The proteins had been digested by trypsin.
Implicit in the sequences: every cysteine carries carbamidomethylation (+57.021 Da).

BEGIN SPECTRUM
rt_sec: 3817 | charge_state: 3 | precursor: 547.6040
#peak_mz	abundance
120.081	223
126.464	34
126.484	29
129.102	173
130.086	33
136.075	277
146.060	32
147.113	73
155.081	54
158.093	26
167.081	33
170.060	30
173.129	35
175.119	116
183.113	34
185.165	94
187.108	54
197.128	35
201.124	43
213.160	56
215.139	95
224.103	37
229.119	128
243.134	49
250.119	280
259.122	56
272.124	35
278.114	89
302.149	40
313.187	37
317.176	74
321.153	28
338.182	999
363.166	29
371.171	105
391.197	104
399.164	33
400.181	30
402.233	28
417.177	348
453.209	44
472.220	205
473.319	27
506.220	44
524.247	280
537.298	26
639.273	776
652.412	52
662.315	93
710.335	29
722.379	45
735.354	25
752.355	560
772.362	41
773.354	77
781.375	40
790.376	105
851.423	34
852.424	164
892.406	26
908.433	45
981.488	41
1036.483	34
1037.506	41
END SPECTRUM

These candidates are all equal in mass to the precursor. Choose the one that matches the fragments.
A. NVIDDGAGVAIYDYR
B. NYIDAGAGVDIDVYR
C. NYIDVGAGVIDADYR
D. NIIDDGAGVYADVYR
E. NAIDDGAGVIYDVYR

NYIDVGAGVIDADYR, labeled C.

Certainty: 0.99
Assignments:
- y(2), 338.182
- y(5), 639.273
- y(6), 752.355
- y(4), 524.247
- a(2), 250.119
- Imm-Y, 136.075
- internal ID, 229.119
- y(1), 175.119
- b(8), 790.376
- b(3), 391.197
- internal VI-28, 185.165
- b(6), 662.315
- b(2), 278.114
- b(8)-17, 773.354
- internal VI, 213.160
- y(3), 453.209
- b(4), 506.220
- internal ID-28, 201.124
- b(8)-18, 772.362
- internal DVG, 272.124
- y(7), 851.423
- y(2)-17, 321.153
- y(1)-17, 158.093